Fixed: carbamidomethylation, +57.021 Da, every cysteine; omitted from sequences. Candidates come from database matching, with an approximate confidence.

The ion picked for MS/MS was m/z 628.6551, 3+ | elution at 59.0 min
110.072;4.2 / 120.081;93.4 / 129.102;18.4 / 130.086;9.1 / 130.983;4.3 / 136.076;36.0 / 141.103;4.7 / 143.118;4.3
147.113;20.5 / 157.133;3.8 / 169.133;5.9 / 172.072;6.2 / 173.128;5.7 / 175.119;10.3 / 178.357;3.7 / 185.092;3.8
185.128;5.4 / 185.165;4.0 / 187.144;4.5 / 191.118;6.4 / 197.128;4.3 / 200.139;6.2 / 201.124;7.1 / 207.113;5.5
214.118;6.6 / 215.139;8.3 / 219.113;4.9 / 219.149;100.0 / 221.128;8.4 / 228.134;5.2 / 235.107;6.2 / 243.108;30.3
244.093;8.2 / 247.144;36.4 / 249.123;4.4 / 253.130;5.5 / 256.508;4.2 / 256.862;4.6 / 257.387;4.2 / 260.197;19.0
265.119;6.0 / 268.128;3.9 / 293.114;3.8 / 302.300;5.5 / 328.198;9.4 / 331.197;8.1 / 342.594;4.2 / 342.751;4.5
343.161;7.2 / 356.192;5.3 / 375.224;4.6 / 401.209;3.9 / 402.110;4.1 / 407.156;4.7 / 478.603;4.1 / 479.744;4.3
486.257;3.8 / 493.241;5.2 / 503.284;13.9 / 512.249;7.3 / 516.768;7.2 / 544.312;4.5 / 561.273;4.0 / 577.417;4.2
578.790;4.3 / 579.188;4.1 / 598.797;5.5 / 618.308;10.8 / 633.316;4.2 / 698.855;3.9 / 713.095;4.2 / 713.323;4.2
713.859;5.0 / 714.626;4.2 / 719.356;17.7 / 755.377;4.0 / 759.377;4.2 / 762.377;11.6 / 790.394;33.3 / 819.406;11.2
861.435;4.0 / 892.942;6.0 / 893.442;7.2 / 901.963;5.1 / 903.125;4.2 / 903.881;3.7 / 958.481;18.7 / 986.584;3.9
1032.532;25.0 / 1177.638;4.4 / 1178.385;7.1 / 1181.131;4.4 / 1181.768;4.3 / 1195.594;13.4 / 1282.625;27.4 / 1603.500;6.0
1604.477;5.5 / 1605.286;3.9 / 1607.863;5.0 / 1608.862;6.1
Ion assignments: y_1 +K 147.113, y_2 +L 260.197, y_3 +D 375.224, y_4 +Q 503.284, y_5 +D 618.308, y_6 +T 719.356, y_7 +A 790.394, y_8 +K[+114.0429] 1032.532, y_8²⁺ 516.768, y_9 +Y 1195.594, y_10 +S 1282.625, y_14²⁺ 819.406, y_15²⁺ +F 892.942, b_2 +VF 247.144, b_13²⁺ 755.377, y_1-H2O 129.102, y_1-NH3 130.086, y_4-NH3 486.257, a_2 219.149, GN internal 172.072, LS-CO internal 173.128, FA-CO internal 191.118, NL-CO internal 200.139, LS internal 201.124, FA internal 219.113, NL internal 228.134, AGN internal 243.108, DQ internal 244.093, AGNL internal 356.192, SYK[+114.0429] internal 493.241, Imm-F 120.081, Imm-Y 136.076, y_15²⁺ isotope 893.442
Top candidate: VFAGNLSYK[+114.0429]ATDQDLK
Posterior probability: 99%
PTMs: a diglycine remnant of ubiquitin on K9; Formula: C83H130N22O28; Theoretical neutral mass: 1882.9425 Da; Precursor error: +0.5 ppm; Explained intensity: 63%; Bond coverage: 12 of 15; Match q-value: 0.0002; From protein: FOG: RRM domain (A0A0F7SM49); Protein positions: 37-52; Organism: Phaffia rhodozyma

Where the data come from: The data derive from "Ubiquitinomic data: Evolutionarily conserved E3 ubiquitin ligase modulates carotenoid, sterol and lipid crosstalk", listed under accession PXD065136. Sample: Phaffia rhodozyma. Sample conditions: strain: CBS 6938; material: cells; time: 12 h culture; extract: K-ε-GG ubiquitin remnant peptide enrichment. The protease used was trypsin. Instrument: Q Exactive HF-X (fragmentation by HCD).